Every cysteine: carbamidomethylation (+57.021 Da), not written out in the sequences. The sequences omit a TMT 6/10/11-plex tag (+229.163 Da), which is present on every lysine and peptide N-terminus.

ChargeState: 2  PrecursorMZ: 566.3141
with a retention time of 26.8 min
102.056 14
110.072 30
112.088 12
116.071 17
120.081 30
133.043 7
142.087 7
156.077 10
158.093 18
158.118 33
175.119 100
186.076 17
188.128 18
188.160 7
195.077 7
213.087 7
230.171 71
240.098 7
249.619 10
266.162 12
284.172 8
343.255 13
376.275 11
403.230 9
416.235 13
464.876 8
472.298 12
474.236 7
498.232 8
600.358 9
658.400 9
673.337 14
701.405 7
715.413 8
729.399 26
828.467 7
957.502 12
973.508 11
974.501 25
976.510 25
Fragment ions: 175.12 -> y1 | 230.17 -> cleaved tag | 729.40 -> b4 | 158.09 -> y1-NH3 | 102.06 -> imm. E | 343.26 -> b1 | 112.09 -> imm. R-NH3 | 472.30 -> b2 | 957.50 -> b6 | 403.23 -> y3 | 600.36 -> b3 | 828.47 -> b5 | 701.41 -> a4
Possible peptides:
1) LEQEVER (98%)
Modified residues: only the fixed ones
Elemental formula: C45[13C]4H83N12[15N]O17
Calculated monoisotopic mass: 1130.6134 Da
Precursor error: +0.2 ppm
Backbone bonds with an ion: 6 of 6
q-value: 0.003
Precursor neutral mass: 1130.614 Da
Order taken from the database: none

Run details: organism=Mus musculus. Recorded for this sample: strain: C57BL/6 background; material: tibialis anterior muscle; health: mixed: healthy and Duchenne muscular dystrophy models; multiplexed genotypes: wild type, mdx, mdx52 (3 mice each); fraction: IEF fraction 32. The protein sample was treated with trypsin for digestion. MS instrument: Q Exactive | fragmentation: HCD.